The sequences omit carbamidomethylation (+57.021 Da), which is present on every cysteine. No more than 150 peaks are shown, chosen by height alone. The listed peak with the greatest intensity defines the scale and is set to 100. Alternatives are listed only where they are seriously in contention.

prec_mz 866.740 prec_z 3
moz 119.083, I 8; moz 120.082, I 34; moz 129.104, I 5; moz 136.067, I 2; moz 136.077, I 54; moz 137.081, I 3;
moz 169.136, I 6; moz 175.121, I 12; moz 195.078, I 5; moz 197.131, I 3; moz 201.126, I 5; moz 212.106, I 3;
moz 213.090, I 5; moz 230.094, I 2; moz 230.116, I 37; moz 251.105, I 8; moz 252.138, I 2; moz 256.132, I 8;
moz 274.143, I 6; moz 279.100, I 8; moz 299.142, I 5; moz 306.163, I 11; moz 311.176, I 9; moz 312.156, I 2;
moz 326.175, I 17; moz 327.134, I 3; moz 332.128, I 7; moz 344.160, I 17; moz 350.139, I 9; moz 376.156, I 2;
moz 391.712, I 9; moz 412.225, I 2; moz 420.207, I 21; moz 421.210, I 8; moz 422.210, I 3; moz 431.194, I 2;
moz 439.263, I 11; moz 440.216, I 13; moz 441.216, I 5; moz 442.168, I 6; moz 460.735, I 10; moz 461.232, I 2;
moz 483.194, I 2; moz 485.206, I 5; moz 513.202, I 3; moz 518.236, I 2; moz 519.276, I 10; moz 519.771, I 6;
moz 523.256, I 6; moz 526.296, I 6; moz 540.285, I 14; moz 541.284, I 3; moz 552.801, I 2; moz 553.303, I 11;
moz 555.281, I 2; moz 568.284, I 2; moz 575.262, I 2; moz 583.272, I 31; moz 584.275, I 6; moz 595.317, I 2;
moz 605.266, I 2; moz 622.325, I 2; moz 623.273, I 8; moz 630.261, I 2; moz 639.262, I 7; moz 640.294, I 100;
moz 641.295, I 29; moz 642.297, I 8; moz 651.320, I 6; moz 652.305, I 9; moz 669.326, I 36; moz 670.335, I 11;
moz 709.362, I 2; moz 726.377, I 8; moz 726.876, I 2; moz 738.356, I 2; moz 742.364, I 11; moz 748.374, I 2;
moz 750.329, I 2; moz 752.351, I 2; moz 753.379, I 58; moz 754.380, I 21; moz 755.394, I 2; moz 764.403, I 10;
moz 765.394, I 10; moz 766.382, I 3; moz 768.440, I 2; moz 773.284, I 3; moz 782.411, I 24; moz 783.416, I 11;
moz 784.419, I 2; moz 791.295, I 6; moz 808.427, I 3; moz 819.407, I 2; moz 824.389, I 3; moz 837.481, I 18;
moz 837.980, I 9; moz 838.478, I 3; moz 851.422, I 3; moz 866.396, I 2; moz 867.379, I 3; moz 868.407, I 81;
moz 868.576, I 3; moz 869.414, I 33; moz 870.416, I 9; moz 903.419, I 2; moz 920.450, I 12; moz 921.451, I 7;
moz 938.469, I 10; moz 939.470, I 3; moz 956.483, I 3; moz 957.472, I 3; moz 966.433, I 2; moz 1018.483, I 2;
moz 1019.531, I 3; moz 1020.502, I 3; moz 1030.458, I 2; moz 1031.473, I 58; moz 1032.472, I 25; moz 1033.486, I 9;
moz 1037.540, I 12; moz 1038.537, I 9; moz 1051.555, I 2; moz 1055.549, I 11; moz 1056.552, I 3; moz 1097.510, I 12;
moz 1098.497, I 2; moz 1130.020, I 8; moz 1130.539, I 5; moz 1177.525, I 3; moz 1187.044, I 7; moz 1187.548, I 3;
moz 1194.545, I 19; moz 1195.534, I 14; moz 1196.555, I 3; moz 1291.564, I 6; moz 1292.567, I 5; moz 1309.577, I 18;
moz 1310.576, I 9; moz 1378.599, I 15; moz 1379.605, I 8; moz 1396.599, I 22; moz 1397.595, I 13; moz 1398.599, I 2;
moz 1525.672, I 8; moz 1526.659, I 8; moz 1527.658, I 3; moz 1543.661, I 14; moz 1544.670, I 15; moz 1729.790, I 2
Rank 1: TQNPVEISSVFSDYYDLGYNMR (0.99)
Explained intensity: 77%
Backbone bonds with an ion: 18 of 21
Taxon: Homo sapiens
Neutral mass: 2597.198 Da
Order taken from the database: T1-Q2, P4-V5
Interpreted peaks: 120.082: F immonium, 136.077: Y immonium, 137.081: Y immonium M+1, 169.136: internal PV-28, 175.121: y1, 197.131: internal PV, 201.126: internal IS, 212.106: b2-18, 213.090: b2-17, 230.116: b2, 251.105: internal DY-28, 256.132: internal SSV-18, 274.143: internal SSV, 279.100: internal DY, 306.163: y2, 311.176: internal NPV, 326.175: internal PVE, 327.134: b3-17, 332.128: internal FSD-18, 344.160: b3, 350.139: internal FSD, 420.207: y3, 421.210: internal SSVF, 422.210: internal SSVF M+1, 439.263: internal PVEI, 440.216: internal NPVE, 441.216: internal NPVE M+1, 442.168: internal DYY, 513.202: internal FSDY, 523.256: b5-17, 526.296: internal PVEIS, 540.285: b5, 541.284: b5 M+1, 583.272: y4, 584.275: y4 M+1, 623.273: y5-17, 640.294: y5, 641.295: y5 M+1, 642.297: y5 M+2, 651.320: b6-18, 652.305: b6-17, 669.326: b6, 670.335: b6 M+1, 753.379: y6, 754.380: y6 M+1, 764.403: b7-18, 782.411: b7, 783.416: b7 M+1, 784.419: b7 M+2, 868.407: y7, 869.414: y7 M+1, 870.416: y7 M+2, 938.469: b9-18, 939.470: b9-18 M+1, 956.483: b9, 1031.473: y8, 1032.472: y8 M+1, 1037.540: b10-18, 1038.537: b10-18 M+1, 1055.549: b10, 1056.552: b10 M+1, 1194.545: y9, 1291.564: y10-18, 1292.567: y10-18 M+1, 1309.577: y10, 1310.576: y10 M+1, 1378.599: y11-18, 1379.605: y11-18 M+1, 1396.599: y11, 1397.595: y11 M+1, 1398.599: y11 M+2, 1525.672: y12-18, 1543.661: y12, 1544.670: y12 M+1

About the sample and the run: Sample organism: Homo sapiens. Proteolytic enzyme: trypsin. Note that fragmentation was by HCD.